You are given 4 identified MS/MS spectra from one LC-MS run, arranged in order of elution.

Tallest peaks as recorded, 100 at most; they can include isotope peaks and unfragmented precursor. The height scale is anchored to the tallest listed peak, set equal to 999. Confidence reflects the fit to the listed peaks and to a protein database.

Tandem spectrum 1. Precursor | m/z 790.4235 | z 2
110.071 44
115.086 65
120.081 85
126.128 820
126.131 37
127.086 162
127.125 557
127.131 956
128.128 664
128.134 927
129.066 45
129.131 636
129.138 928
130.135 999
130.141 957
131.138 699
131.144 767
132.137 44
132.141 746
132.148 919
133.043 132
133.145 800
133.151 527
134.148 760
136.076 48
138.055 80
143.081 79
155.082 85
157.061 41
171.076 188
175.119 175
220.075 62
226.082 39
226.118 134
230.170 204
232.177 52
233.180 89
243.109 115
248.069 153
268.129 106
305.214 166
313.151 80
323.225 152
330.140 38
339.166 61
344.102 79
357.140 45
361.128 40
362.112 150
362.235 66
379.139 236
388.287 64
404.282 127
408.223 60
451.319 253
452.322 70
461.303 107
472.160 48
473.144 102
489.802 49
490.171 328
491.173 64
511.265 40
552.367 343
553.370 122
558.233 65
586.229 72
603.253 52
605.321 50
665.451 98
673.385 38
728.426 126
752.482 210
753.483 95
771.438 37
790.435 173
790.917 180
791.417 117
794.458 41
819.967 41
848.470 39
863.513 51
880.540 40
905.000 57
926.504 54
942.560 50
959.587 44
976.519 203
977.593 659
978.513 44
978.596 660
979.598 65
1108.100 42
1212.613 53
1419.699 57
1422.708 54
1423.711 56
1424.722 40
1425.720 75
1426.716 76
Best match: C[Carbamidomethyl]SNQLPQSITK[TMTpro] (confident, 99%)
Ions assigned: [(451.319, "y1"), (552.367, "y2"), (665.451, "y3"), (752.482, "y4"), (880.540, "y5"), (977.593, "y6"), (248.069, "b2"), (362.112, "b3"), (490.171, "b4"), (603.253, "b5"), (863.513, "y5-NH3"), (959.587, "y6-H2O"), (344.102, "b3-H2O"), (472.160, "b4-H2O"), (473.144, "b4-NH3"), (586.229, "b5-NH3"), (220.075, "a2"), (313.151, "int. PQS"), (330.140, "int. SNQ"), (133.043, "imm. C(cam)"), (305.214, "intact tag"), (126.128, "tag reporter"), (126.131, "tag reporter"), (127.125, "tag reporter"), (127.131, "tag reporter"), (128.128, "tag reporter"), (128.134, "tag reporter"), (129.131, "tag reporter"), (129.138, "tag reporter"), (130.135, "tag reporter"), (130.141, "tag reporter"), (131.138, "tag reporter"), (131.144, "tag reporter"), (132.137, "tag reporter"), (132.141, "tag reporter"), (132.148, "tag reporter"), (133.145, "tag reporter"), (133.151, "tag reporter"), (134.148, "tag reporter"), (452.322, "y1 isotope"), (491.173, "b4 isotope"), (553.370, "y2 isotope"), (753.483, "y4 isotope"), (978.596, "y6 isotope"), (979.598, "y6 2nd isotope")]

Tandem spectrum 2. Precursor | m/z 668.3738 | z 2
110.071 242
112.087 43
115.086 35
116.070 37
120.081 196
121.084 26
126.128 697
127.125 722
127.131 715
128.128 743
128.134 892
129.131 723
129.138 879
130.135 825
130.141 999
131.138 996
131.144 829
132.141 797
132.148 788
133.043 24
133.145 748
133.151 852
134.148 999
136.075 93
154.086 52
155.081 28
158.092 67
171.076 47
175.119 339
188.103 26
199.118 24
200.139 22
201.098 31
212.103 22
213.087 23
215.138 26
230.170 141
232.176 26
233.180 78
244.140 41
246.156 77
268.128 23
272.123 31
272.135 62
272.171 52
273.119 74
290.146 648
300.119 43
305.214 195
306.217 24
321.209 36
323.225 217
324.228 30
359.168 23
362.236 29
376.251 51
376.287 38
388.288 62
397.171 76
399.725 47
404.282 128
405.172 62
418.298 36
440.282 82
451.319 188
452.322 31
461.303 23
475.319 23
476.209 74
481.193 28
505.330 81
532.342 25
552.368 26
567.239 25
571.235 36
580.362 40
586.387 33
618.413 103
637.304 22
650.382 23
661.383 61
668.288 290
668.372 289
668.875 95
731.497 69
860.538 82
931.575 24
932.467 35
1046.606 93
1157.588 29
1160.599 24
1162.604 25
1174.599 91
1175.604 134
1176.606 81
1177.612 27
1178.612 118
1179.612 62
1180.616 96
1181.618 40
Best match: [TMTpro]-VTILEADN[Deamidated]R (confident, 99%)
Ions assigned: [(175.119, "y1"), (290.146, "y2"), (405.172, "y3"), (476.209, "y4"), (932.467, "y8"), (404.282, "b1"), (505.330, "b2"), (618.413, "b3"), (731.497, "b4"), (860.538, "b5"), (931.575, "b6"), (1046.606, "b7"), (158.092, "y1-NH3"), (272.135, "y2-H2O"), (273.119, "y2-NH3"), (376.287, "a1"), (668.372, "precursor++"), (112.087, "imm. R-NH3"), (305.214, "intact tag"), (126.128, "tag reporter"), (127.125, "tag reporter"), (127.131, "tag reporter"), (128.128, "tag reporter"), (128.134, "tag reporter"), (129.131, "tag reporter"), (129.138, "tag reporter"), (130.135, "tag reporter"), (130.141, "tag reporter"), (131.138, "tag reporter"), (131.144, "tag reporter"), (132.141, "tag reporter"), (132.148, "tag reporter"), (133.145, "tag reporter"), (133.151, "tag reporter"), (134.148, "tag reporter"), (306.217, "intact tag isotope"), (668.875, "precursor++ isotope")]

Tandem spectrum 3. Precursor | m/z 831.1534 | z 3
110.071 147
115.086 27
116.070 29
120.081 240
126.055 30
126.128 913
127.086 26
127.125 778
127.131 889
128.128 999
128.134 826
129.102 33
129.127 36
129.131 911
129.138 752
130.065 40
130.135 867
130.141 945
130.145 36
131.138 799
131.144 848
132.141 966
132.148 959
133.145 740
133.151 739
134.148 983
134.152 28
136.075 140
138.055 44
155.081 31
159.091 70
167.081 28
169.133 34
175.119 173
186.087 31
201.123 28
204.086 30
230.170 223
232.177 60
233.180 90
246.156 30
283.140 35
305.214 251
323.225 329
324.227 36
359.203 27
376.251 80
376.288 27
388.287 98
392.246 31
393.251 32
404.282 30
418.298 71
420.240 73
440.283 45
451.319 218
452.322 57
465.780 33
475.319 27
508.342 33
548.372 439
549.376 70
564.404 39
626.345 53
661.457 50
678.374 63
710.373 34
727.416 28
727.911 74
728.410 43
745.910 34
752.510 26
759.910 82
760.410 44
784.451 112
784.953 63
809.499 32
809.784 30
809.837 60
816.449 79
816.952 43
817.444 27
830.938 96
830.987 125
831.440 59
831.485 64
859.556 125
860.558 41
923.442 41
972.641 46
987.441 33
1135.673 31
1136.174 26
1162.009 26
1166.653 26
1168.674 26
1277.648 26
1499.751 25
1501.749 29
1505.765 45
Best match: [TMTpro]-DFSM[Oxidation]ADK[TMTpro]VLPTIPK[TMTpro] selected as M+1 (confident, 99%)
Ions assigned: [(451.319, "y1"), (548.372, "y2"), (661.457, "y3"), (859.556, "y5"), (972.641, "y6"), (752.510, "y8++"), (420.240, "b1"), (987.441, "b6"), (710.373, "b7++"), (759.910, "b8++"), (816.449, "b9++"), (923.442, "b6-CH4SO"), (392.246, "a1"), (626.345, "a3"), (120.081, "imm. F"), (305.214, "intact tag"), (126.128, "tag reporter"), (127.125, "tag reporter"), (127.131, "tag reporter"), (128.128, "tag reporter"), (128.134, "tag reporter"), (129.127, "tag reporter"), (129.131, "tag reporter"), (129.138, "tag reporter"), (130.135, "tag reporter"), (130.141, "tag reporter"), (130.145, "tag reporter"), (131.138, "tag reporter"), (131.144, "tag reporter"), (132.141, "tag reporter"), (132.148, "tag reporter"), (133.145, "tag reporter"), (133.151, "tag reporter"), (134.148, "tag reporter"), (134.152, "tag reporter"), (452.322, "y1 isotope"), (549.376, "y2 isotope"), (760.410, "b8++ isotope"), (816.952, "b9++ isotope"), (860.558, "y5 isotope")]

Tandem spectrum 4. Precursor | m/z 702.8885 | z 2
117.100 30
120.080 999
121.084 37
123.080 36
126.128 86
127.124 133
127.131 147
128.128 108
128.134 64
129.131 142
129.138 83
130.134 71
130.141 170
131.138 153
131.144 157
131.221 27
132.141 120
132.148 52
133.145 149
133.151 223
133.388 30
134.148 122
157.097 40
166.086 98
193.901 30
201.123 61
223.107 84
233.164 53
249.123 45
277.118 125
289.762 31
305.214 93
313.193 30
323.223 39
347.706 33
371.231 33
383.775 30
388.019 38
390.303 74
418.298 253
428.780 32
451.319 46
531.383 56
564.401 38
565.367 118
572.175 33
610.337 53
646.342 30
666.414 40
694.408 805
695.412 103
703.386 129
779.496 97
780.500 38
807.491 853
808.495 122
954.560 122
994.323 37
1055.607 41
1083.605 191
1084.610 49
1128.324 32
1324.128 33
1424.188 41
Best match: [TMTpro]-IFELFEVGF (confident, 99%)
Ions assigned: [(166.086, "y1"), (223.107, "y2"), (418.298, "b1"), (565.367, "b2"), (694.408, "b3"), (807.491, "b4"), (954.560, "b5"), (1083.605, "b6"), (390.303, "a1"), (666.414, "a3"), (779.496, "a4"), (1055.607, "a6"), (157.097, "int. VG"), (249.123, "int. FE-CO"), (277.118, "int. FE"), (120.080, "imm. F"), (305.214, "intact tag"), (126.128, "tag reporter"), (127.124, "tag reporter"), (127.131, "tag reporter"), (128.128, "tag reporter"), (128.134, "tag reporter"), (129.131, "tag reporter"), (129.138, "tag reporter"), (130.134, "tag reporter"), (130.141, "tag reporter"), (131.138, "tag reporter"), (131.144, "tag reporter"), (132.141, "tag reporter"), (132.148, "tag reporter"), (133.145, "tag reporter"), (133.151, "tag reporter"), (134.148, "tag reporter"), (121.084, "imm. F isotope"), (695.412, "b3 isotope"), (780.500, "a4 isotope"), (808.495, "b4 isotope"), (1084.610, "b6 isotope")]

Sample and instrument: The sample derives from Homo sapiens. Digestion enzyme: trypsin. These are HCD spectra acquired on Orbitrap Exploris 480.